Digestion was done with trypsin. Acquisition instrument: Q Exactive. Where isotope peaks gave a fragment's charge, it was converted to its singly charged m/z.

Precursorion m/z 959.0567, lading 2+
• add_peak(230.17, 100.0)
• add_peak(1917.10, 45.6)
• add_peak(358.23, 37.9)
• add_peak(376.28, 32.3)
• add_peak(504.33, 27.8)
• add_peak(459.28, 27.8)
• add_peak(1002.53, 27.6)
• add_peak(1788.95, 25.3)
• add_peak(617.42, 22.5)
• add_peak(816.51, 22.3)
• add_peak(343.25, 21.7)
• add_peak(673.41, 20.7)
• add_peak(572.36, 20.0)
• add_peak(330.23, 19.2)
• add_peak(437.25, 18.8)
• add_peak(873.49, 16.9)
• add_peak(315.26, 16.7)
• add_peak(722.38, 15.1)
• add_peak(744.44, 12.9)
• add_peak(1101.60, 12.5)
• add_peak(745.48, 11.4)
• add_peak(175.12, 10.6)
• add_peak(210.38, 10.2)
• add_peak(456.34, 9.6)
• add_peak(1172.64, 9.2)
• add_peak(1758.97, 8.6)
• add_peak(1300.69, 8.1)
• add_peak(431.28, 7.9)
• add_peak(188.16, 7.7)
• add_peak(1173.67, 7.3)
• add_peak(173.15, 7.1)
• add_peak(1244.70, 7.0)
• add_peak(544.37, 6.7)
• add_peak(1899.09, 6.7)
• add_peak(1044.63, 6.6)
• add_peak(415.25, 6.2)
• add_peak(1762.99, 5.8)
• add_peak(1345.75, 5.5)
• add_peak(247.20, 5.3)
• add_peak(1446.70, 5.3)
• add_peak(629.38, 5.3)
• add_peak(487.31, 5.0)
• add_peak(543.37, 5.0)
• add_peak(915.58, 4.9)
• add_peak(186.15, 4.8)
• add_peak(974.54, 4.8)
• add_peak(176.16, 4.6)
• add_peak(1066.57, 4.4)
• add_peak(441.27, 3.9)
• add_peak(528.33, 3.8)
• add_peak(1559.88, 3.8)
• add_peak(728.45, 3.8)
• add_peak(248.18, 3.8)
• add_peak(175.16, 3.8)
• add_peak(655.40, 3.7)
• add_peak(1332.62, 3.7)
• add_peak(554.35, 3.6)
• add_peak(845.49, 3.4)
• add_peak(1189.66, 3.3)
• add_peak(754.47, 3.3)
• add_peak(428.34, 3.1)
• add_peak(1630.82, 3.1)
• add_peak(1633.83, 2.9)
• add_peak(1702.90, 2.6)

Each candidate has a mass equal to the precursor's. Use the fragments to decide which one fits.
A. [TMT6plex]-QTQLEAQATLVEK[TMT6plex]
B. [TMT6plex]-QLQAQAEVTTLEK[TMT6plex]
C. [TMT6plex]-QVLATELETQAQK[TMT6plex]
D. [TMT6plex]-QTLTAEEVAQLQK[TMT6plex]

The answer is D, [TMT6plex]-QTLTAEEVAQLQK[TMT6plex]. Totals of matched b and y ions: 4 for A, 3 for B, 4 for C and 21 for D.

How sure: very high, 99%
Peak assignments: {"whole tag": 230.17, "a1": 330.23, "b1": 358.23, "y1": 376.28, "a2": 431.28, "b2-H2O": 441.27, "b2": 459.28, "y2-NH3": 487.31, "y2": 504.33, "a3": 544.37, "b3-H2O": 554.35, "b3": 572.36, "y3": 617.42, "b4-H2O": 655.40, "b4": 673.41, "y4-NH3": 728.45, "b5": 744.44, "y4": 745.48, "y5": 816.51, "a6": 845.49, "b6": 873.49, "y6": 915.58, "a7": 974.54, "b7": 1002.53, "y7": 1044.63, "b8": 1101.60, "b9": 1172.64, "y8": 1173.67, "y9": 1244.70, "b10": 1300.69, "y10": 1345.75, "y12": 1559.88, "precursor": 1917.10}